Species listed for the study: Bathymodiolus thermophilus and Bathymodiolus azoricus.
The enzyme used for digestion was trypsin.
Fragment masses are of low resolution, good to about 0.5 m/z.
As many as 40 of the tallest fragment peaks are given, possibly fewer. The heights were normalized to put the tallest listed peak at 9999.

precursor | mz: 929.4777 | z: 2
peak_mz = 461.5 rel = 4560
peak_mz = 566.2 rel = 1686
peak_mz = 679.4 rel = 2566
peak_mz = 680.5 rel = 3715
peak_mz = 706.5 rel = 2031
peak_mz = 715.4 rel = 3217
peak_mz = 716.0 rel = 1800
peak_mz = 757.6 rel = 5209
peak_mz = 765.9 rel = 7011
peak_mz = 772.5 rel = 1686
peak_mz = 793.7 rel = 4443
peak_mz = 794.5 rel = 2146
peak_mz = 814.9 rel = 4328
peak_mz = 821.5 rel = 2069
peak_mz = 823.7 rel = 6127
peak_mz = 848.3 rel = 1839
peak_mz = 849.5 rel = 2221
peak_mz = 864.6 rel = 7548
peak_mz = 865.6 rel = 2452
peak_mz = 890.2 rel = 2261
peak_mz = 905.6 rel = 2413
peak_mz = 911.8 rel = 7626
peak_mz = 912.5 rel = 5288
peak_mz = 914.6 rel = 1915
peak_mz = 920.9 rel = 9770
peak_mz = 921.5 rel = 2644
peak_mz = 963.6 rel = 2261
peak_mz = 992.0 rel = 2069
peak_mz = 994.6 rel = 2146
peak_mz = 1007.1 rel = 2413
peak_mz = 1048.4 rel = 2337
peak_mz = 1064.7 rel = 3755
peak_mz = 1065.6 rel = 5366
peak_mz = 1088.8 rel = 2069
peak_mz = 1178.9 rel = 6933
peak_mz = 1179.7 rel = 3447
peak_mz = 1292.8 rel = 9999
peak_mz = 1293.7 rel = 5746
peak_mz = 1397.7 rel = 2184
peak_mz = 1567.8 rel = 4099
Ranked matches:
* VIDTHNNTVANAFGLSGK	very high
Molecular formula: C80H128N24O27 | Calculated monoisotopic mass: 1856.9381 Da | Mass error: +1.5 ppm | Bond coverage: 12 of 17 | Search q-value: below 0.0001 | Precursor neutral mass: 1856.941 Da | Order taken from the database: V1-I2, A12-F13, G14-L15, S16-K18
Peaks accounted for:
peak_mz = 461.5 rel = 4560 annotation = y5
peak_mz = 566.2 rel = 1686 annotation = ?
peak_mz = 679.4 rel = 2566 annotation = y7
peak_mz = 680.5 rel = 3715 annotation = b6
peak_mz = 706.5 rel = 2031 annotation = y14-H2O²⁺
peak_mz = 715.4 rel = 3217 annotation = y14²⁺
peak_mz = 716.0 rel = 1800 annotation = ?
peak_mz = 757.6 rel = 5209 annotation = ?
peak_mz = 765.9 rel = 7011 annotation = y15²⁺
peak_mz = 772.5 rel = 1686 annotation = ?
peak_mz = 793.7 rel = 4443 annotation = y8
peak_mz = 794.5 rel = 2146 annotation = b7
peak_mz = 814.9 rel = 4328 annotation = ?
peak_mz = 821.5 rel = 2069 annotation = ?
peak_mz = 823.7 rel = 6127 annotation = y16²⁺
peak_mz = 848.3 rel = 1839 annotation = ?
peak_mz = 849.5 rel = 2221 annotation = ?
peak_mz = 864.6 rel = 7548 annotation = y9
peak_mz = 865.6 rel = 2452 annotation = y9 iso1
peak_mz = 890.2 rel = 2261 annotation = ?
peak_mz = 905.6 rel = 2413 annotation = ?
peak_mz = 911.8 rel = 7626 annotation = ?
peak_mz = 912.5 rel = 5288 annotation = ?
peak_mz = 914.6 rel = 1915 annotation = ?
peak_mz = 920.9 rel = 9770 annotation = precursor-H2O²⁺
peak_mz = 921.5 rel = 2644 annotation = ?
peak_mz = 963.6 rel = 2261 annotation = y10
peak_mz = 992.0 rel = 2069 annotation = ?
peak_mz = 994.6 rel = 2146 annotation = b9
peak_mz = 1007.1 rel = 2413 annotation = ?
peak_mz = 1048.4 rel = 2337 annotation = ?
peak_mz = 1064.7 rel = 3755 annotation = y11
peak_mz = 1065.6 rel = 5366 annotation = b10
peak_mz = 1088.8 rel = 2069 annotation = ?
peak_mz = 1178.9 rel = 6933 annotation = y12
peak_mz = 1179.7 rel = 3447 annotation = ?
peak_mz = 1292.8 rel = 9999 annotation = y13
peak_mz = 1293.7 rel = 5746 annotation = y13 iso1
peak_mz = 1397.7 rel = 2184 annotation = b13
peak_mz = 1567.8 rel = 4099 annotation = b15